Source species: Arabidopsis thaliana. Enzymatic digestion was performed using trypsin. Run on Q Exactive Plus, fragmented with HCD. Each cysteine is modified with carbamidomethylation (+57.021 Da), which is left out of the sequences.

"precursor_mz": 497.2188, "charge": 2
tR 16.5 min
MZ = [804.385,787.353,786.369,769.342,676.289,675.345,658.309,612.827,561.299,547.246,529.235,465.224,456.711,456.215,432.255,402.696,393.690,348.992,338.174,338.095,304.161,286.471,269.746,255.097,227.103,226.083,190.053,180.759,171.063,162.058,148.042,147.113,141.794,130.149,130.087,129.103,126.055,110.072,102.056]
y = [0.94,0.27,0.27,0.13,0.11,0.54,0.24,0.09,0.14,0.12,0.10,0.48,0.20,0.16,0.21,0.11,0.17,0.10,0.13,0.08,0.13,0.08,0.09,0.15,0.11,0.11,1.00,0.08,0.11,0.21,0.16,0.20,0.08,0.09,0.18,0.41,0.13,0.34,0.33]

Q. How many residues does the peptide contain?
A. 7 residues long.

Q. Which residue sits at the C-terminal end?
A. K, that is, lysine.

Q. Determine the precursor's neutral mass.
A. Applying (m/z − 1.00728) × 2 yields 992.423 Da.

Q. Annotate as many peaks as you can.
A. 147.113: y1 +K; 432.255: y3 +RE; 561.299: y4 +E; 675.345: y5 +N; 338.174: y5(2+); 804.385: y6 +E; 402.696: y6(2+); 190.053: b1 +[+42.0106]-M[+15.9949]; 129.103: y1-H2O; 130.087: y1-NH3; 658.309: y5-NH3; 786.369: y6-H2O; 787.353: y6-NH3; 393.690: y6-H2O(2+); 255.097: b2-CH4SO; 162.058: a1; 529.235: ENER internal; 102.056: immonium E

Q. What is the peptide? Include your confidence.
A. [+42.0106]-M[+15.9949]ENEREK
Match confidence: almost certain

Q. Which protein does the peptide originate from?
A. 14-3-3-like protein GF14 epsilon (GRF10, P48347), residues 1 to 7 (other genes whose proteins hold it: 5).